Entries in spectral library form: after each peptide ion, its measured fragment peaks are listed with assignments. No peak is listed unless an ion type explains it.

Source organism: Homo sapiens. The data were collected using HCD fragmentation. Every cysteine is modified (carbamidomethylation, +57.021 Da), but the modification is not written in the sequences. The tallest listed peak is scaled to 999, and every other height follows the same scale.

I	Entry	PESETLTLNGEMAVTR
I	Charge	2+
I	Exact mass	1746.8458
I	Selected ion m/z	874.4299
m/z	height	Ion
175.119	132	y(1)
199.108	455	a(2)
227.103	679	b(2)
296.124	195	b(3)-18
314.136	224	b(3)
425.166	153	b(4)-18
446.276	107	y(4)
526.218	206	b(5)-18
577.309	259	y(5)
639.302	196	b(6)-18
763.378	661	y(7)
860.395	159	y(8)-17
877.422	855	y(8)
990.503	690	y(9)
1091.553	999	y(10)
1204.641	419	y(11)
1305.673	163	y(12)
Conf.: almost certain